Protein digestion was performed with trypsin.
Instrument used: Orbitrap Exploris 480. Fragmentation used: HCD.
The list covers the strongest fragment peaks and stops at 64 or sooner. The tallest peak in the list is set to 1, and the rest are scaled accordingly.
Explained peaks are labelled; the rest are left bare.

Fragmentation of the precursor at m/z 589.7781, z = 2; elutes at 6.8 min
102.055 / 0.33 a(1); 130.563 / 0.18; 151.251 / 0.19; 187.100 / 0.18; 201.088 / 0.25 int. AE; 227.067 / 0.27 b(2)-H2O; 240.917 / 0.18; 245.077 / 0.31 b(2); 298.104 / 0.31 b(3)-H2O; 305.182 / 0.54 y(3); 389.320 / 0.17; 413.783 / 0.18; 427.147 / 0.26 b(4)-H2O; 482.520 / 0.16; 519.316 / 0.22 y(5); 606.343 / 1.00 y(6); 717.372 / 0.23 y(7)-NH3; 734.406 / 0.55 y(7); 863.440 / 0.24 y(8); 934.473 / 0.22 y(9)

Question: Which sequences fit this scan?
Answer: EDAEQSTLGTK (confident, 99%)

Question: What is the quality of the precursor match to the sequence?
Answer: A theoretical m/z of 589.7804 puts the error at -3.9 ppm.